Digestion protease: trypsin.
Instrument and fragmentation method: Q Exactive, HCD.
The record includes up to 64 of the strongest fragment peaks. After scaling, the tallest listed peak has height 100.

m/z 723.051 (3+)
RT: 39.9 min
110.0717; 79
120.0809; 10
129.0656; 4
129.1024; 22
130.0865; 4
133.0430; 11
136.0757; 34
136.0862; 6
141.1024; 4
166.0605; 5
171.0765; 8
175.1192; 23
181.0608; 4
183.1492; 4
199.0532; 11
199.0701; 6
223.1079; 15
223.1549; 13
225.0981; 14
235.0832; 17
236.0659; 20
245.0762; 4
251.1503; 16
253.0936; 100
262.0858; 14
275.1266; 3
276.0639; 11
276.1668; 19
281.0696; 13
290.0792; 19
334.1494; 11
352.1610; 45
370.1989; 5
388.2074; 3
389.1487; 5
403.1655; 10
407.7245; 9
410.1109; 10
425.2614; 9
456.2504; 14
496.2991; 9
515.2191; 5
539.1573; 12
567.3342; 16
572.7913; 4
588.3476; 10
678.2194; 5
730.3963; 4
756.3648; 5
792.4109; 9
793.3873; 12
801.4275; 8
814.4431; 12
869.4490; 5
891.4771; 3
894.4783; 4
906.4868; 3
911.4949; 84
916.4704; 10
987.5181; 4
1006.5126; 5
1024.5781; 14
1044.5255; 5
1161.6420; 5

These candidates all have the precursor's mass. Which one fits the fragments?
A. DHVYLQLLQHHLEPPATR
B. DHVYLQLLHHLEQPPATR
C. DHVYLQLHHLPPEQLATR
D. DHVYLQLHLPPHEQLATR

C; DHVYLQLHHLPPEQLATR. Matches (b and y ions) = 7 for A, 9 for B, 15 for C and 10 for D.

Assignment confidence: very high
Fragment assignments: y1 175.12; y2 276.17; y5 588.35; y7 814.44; y7^2 407.72; y8 911.49; y8^2 456.25; y9 1024.58; y10 1161.64; b2 253.09; b3 352.16; b4 515.22; b6 756.36; b7 869.45; b8 1006.51; b2-H2O 235.08; b3-H2O 334.15; a2 225.10; int(LH-CO) 223.15; int(LH) 251.15; int(HH) 275.13; int(LHH) 388.21; immonium H 110.07; immonium Y 136.08